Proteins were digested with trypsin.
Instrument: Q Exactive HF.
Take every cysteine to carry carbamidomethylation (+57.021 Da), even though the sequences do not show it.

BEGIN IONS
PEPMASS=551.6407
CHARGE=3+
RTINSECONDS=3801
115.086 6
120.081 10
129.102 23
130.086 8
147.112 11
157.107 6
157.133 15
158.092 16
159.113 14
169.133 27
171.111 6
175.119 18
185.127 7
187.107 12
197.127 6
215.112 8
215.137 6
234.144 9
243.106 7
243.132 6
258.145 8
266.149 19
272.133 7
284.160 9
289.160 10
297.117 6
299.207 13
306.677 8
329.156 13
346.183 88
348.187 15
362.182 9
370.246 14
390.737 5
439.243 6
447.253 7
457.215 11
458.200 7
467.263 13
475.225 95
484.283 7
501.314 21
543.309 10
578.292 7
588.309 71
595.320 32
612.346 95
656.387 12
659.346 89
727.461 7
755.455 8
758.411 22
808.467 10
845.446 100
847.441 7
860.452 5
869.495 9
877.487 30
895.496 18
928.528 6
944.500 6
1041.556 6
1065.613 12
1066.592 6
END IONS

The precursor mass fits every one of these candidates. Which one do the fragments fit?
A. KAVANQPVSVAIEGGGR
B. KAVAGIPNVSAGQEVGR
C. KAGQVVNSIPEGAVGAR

KAVANQPVSVAIEGGGR, option A. Matching b and y ions: 17 for A, 5 for B and 4 for C.

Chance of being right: 0.99
Identified fragments: y1 175.119, y3 289.160, y4 346.183, y5 475.225, y6 588.309, y7 659.346, y8 758.411, y9 845.446, y11 1041.556, b3 299.207, b4 370.246, b5 484.283, b6 612.346, b6^2 306.677, b8 808.467, b9 895.496, b11 1065.613, y1-H2O 157.107, y1-NH3 158.092, y2-NH3 215.112, y3-NH3 272.133, y4-NH3 329.156, y5-H2O 457.215, y5-NH3 458.200, b5-NH3 467.263, b6-NH3 595.320, b9-H2O 877.487, b9-H2O^2 439.243, int(AI-CO) 157.133, int(VS-CO) 159.113, int(PV-CO) 169.133, int(AV) 171.111, int(AI) 185.127, int(VS) 187.107, int(PV) 197.127, int(IE-CO) 215.137, int(NQ) 243.106, int(IE) 243.132, int(SVA) 258.145, int(PVS-H2O) 266.149, int(PVS) 284.160
Looks chimeric with: RPFAAIVGGSK (2+), giving y1 147.112, y2 234.144, y4 348.187, y5 447.253, b6 656.387, b7 755.455, b9 869.495